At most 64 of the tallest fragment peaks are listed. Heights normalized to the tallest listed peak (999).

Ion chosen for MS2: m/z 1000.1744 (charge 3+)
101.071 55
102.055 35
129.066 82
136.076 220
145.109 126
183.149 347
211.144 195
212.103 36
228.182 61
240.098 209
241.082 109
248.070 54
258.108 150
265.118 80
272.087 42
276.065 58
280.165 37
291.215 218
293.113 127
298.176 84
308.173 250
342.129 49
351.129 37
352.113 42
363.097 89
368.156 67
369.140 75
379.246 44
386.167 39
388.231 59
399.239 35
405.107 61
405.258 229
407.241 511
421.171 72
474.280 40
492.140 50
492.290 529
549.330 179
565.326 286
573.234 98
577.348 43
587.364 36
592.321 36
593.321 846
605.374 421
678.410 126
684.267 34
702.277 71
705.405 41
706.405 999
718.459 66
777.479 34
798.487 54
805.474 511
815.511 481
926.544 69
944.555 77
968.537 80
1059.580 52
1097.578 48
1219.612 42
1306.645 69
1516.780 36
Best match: (itraq4)-YVWLVYEQEQPLSC(cam)DEPILSNK(itraq4)
Certainty: 0.99
Modifications: an iTRAQ 4-plex tag on the N-terminus, carbamidomethylation on C14 and an iTRAQ 4-plex tag on K22
Theoretical neutral mass: 2997.5037 Da
Mass error: -0.8 ppm
Backbone bonds with an ion: 18 of 21
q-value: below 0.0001
Source protein: Phosphatidylethanolamine-binding protein 1 (Pebp1, P70296)
Taxon: Mus musculus
Neutral mass: 2997.501 Da
Order not fixed by the main ion series: Q8-Q10, P11-L12
Peak identities:
101.071 55 immonium Q
102.055 35 immonium E
129.066 82 unknown
136.076 220 immonium Y
145.109 126 tag ion
183.149 347 internal PL-CO
211.144 195 internal PL
212.103 36 unknown
228.182 61 unknown
240.098 209 internal EQ-H2O
241.082 109 unknown
248.070 54 internal SC(cam)
258.108 150 internal EQ
265.118 80 internal YE-CO
272.087 42 unknown
276.065 58 internal C(cam)D
280.165 37 internal PLS-H2O
291.215 218 y1
293.113 127 internal YE
298.176 84 internal PLS
308.173 250 b1
342.129 49 internal DEP
351.129 37 unknown
352.113 42 unknown
363.097 89 internal SC(cam)D
368.156 67 internal QEQ-H2O
369.140 75 unknown
379.246 44 a2
386.167 39 internal QEQ
388.231 59 y2-NH3
399.239 35 internal VWL
405.107 61 internal C(cam)DE
405.258 229 y2
407.241 511 b2
421.171 72 internal YEQ
474.280 40 y3-H2O
492.140 50 internal SC(cam)DE
492.290 529 y3
549.330 179 unknown
565.326 286 a3
573.234 98 internal PLSC(cam)D
577.348 43 unknown
587.364 36 y4-H2O
592.321 36 unknown
593.321 846 b3
605.374 421 y4
678.410 126 a4
684.267 34 unknown
702.277 71 internal PLSC(cam)DE
705.405 41 unknown
706.405 999 b4
718.459 66 y5
777.479 34 a5
798.487 54 y6-NH3
805.474 511 b5
815.511 481 y6
926.544 69 y7-H2O
944.555 77 y7
968.537 80 b6
1059.580 52 y8
1097.578 48 b7
1219.612 42 y9
1306.645 69 y10
1516.780 36 y12

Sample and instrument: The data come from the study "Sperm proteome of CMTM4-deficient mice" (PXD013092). Organism: Mus musculus. Sample conditions: material: sperm; itraq mix: Cmtm4 knockout and wild type. The sample was digested using trypsin. The peptides were measured on Q Exactive.